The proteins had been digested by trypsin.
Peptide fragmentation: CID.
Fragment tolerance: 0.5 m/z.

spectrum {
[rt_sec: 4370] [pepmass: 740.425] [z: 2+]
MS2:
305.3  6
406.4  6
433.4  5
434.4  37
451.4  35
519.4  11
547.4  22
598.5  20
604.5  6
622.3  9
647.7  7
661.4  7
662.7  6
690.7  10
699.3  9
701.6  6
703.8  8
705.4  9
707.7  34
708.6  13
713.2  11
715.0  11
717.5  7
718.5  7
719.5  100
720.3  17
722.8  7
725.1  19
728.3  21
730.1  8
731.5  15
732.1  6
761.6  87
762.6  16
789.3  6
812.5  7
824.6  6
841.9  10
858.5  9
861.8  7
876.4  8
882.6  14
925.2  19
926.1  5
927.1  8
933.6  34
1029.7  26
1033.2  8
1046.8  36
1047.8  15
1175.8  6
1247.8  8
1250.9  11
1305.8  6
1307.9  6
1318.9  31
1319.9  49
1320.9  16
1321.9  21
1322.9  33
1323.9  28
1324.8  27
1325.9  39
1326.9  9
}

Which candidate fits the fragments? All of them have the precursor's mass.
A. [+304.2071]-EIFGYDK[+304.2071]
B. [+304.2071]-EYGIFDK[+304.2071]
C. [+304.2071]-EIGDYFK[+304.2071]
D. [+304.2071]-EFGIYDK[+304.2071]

Option C: [+304.2071]-EIGDYFK[+304.2071]. Matched b and y ions stand at 6 for A, 5 for B, 12 for C and 4 for D.

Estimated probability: 0.99
Ions assigned:
* 719.5 = b4
* 761.6 = y3
* 434.4 = b1
* 1046.8 = y6
* 451.4 = y1
* 933.6 = y5
* 1029.7 = b6 or y6-17
* 547.4 = b2
* 598.5 = y2
* 762.6 = y3+i
* 1047.8 = y6+i
* 731.5 = parent-18^2
* 882.6 = b5
* 519.4 = a2
* 858.5 = y4-18
* 701.6 = b4-18
* 604.5 = b3
* 406.4 = a1
* 433.4 = y1-18